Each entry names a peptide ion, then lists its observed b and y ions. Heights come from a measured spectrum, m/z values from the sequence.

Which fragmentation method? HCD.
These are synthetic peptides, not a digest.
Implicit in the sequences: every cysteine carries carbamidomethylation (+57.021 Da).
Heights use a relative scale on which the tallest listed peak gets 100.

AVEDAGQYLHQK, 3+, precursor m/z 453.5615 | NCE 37
147.113	20	y1
171.113	50	b2
263.161	2	y4^2
275.171	41	y2
300.155	2	b3
344.692	3	y5^2
412.230	100	y3
437.233	9	y7^2
472.751	6	y8^2
525.314	36	y4
530.265	1	y9^2
688.378	48	y5
816.436	5	y6
873.458	29	y7
944.495	12	y8
1059.522	4	y9

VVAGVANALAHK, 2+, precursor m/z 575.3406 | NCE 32
147.113	8	y1
199.144	58	b2
270.181	8	b3
284.172	22	y2
327.203	21	b4
355.209	18	y3
362.709	4	y7^2
412.243	5	y8^2
426.271	3	b5
440.754	8	y9^2
468.293	10	y4
476.272	24	y10^2
525.806	8	y11^2
539.330	9	y5
653.373	19	y6
724.410	56	y7
823.478	14	y8
880.500	40	y9
951.537	100	y10
1050.605	5	y11

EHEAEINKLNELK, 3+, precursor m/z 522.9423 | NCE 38
147.113	70	y1
260.197	65	y2
267.109	100	b2
372.734	9	y6^2
389.239	9	y3
396.151	48	b3
429.756	6	y7^2
467.188	36	b4
503.282	51	y4
550.819	1	y9^2
586.338	3	y10^2
589.794	4	b10^2
596.231	47	b5
616.366	68	y5
650.859	4	y11^2
709.315	14	b6
744.461	25	y6
823.358	10	b7
858.504	23	y7
971.588	6	y8

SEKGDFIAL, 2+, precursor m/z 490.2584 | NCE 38
132.102	100	y1
203.139	64	y2
217.082	6	b2
345.177	6	b3
402.198	6	b4
517.225	32	b5
664.294	68	b6
777.378	14	b7
848.415	2	b8

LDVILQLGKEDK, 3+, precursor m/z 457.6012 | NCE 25
147.113	4	y1
229.118	36	b2
262.140	8	y2
328.187	18	b3
391.182	2	y3
409.224	5	y7^2
441.271	5	b4
465.766	44	y8^2
519.277	2	y4
522.308	54	y9^2
571.843	100	y10^2
576.299	16	y5
629.356	100	y11^2
682.413	1	b6
689.383	17	y6
817.441	13	y7
930.525	18	y8
1043.609	3	y9

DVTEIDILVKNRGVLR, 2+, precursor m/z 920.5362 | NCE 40
175.119	62	y1
215.103	52	b2
288.203	7	y2
316.150	43	b3
387.271	3	y3
444.293	20	y4
445.193	25	b4
471.304	5	y8^2
527.846	9	y9^2
584.388	100	y10^2
600.394	2	y5
641.901	8	y11^2
673.304	13	b6
698.443	16	y12^2
714.437	3	y6
762.965	4	y13^2
786.388	3	b7
813.489	10	y14^2
842.532	6	y7
863.023	27	y15^2
941.600	7	y8
1054.684	6	y9
1167.768	3	y10
1282.795	7	y11
1665.953	2	b15

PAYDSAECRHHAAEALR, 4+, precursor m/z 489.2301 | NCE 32
169.097	35	b2
175.119	18	y1
288.203	2	y2
332.160	5	b3
359.240	21	y3
384.212	42	y7^2
407.540	13	y10^3
442.188	15	b11^3
447.187	8	b4
450.555	2	y11^3
452.741	6	y8^2
465.867	12	b12^3
474.234	2	y12^3
488.283	26	y4
503.244	43	y13^3
525.719	5	b9^2
530.792	2	y9^2
534.219	4	b5
541.587	32	y14^3
556.239	2	b15^3
559.320	76	y5
594.249	37	b10^2
595.941	94	y15^3
605.257	2	b6
610.807	35	y10^2
619.620	92	y16^3
630.357	66	y6
662.778	7	b11^2
675.328	27	y11^2
710.847	23	y12^2
754.363	75	y13^2
767.416	10	y7
811.876	100	y14^2
893.408	6	y15^2
904.475	4	y8
1050.431	2	b9
1187.490	3	b10

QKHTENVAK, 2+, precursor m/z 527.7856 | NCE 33
147.113	48	y1
218.150	51	y2
257.161	9	b2
399.709	39	y7^2
431.261	15	y4
560.304	20	y5
661.352	36	y6
798.410	100	y7
908.458	9	b8

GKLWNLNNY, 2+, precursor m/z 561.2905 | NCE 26
182.081	100	y1
186.124	61	b2
296.124	69	y2
299.208	32	b3
300.169	12	b5^2
356.711	4	b6^2
410.167	37	y3
413.732	4	b7^2
470.754	34	b8^2
485.287	99	b4
523.251	16	y4
599.330	23	b5
637.294	26	y5
712.414	50	b6
823.373	14	y6
826.457	71	b7
936.457	11	y7
940.500	84	b8

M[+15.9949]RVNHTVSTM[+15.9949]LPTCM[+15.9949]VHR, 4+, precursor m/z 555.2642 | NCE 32
156.593	4	y2^2
175.119	27	y1
312.178	21	y2
327.661	36	b5^2
359.660	10	y5^2
378.185	52	b6^2
410.184	5	y6^2
411.246	22	y3
427.719	29	b7^2
458.710	66	y7^2
471.235	16	b8^2
515.252	10	y8^2
517.255	18	b4
521.759	29	b9^2
558.282	22	y4
595.276	78	b10^2
639.294	5	y10^2
651.818	41	b11^2
654.314	51	b5
682.810	6	y11^2
700.345	5	b12^2
718.312	35	y5
732.344	4	y12^2
755.362	34	b6
819.360	34	y6
854.430	16	b7
916.413	100	y7
1029.497	4	y8

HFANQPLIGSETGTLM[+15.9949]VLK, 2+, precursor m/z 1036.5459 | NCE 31
147.113	22	y1
260.197	28	y2
285.135	100	b2
356.172	13	b3
359.265	7	y3
470.215	33	b4
506.301	13	y4
598.273	93	b5
777.454	7	y7
808.410	28	b7
857.417	5	b16^2
878.502	7	y8
921.494	45	b8
1151.598	43	y11
1194.590	7	b11
1264.682	10	y12
1453.707	10	b14
1474.819	28	y14